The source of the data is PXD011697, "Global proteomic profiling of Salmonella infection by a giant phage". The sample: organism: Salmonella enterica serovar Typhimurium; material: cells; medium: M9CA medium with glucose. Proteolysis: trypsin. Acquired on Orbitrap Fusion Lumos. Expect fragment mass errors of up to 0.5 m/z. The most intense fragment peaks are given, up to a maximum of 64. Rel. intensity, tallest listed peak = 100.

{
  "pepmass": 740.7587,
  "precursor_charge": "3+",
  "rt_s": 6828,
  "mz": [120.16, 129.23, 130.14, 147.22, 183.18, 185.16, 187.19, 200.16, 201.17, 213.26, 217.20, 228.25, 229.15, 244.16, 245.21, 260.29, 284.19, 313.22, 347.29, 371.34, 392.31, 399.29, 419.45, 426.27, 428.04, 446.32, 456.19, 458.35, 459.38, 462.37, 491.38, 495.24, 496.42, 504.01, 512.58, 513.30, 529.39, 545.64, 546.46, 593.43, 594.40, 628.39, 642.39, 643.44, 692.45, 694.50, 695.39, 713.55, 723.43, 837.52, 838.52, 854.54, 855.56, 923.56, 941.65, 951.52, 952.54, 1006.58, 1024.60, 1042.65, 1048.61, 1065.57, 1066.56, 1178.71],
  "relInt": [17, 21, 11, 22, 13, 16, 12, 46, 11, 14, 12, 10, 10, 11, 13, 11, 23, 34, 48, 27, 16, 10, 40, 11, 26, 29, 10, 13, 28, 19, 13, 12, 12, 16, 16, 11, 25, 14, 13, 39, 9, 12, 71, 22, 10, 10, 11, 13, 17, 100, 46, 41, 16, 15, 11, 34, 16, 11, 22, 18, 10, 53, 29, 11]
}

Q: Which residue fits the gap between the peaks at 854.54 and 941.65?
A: A gap of 87.11 fits serine (S), residue mass 87.03.

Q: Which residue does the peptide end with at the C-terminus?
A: The residue is lysine (K).

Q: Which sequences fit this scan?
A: KDTIALVISTLNNPFFVSLK
ID confidence: 99%

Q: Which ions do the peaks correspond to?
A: y7 at 837.52, b6 at 642.39, y9 at 1065.57, y3 at 347.29, y7 M+1 at 838.52, b8 at 854.54, y7++ at 419.45, y5 at 593.43, y8 at 951.52, y9 M+1 at 1066.56, y4 at 446.32, b8++ at 428.04, b5 at 529.39, y1 at 147.22, b6 M+1 at 643.44, b10-H2O at 1024.60, b10 at 1042.65, Imm-F at 120.16, b7-H2O or y6-NH3 at 723.43, y8 M+1 at 952.54, b8 M+1 at 855.56, b9-H2O at 923.56, b4 at 458.35, b2 at 244.16, b9 at 941.65, y10 at 1178.71, y2 at 260.29, b13++ at 692.45, y9-NH3 at 1048.61, y5 M+1 at 594.40

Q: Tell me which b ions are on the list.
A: b2, b4, b5, b6, b8, b9, b10 and b13.

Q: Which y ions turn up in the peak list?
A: y1, y2, y3, y4, y5, y7, y8, y9 and y10.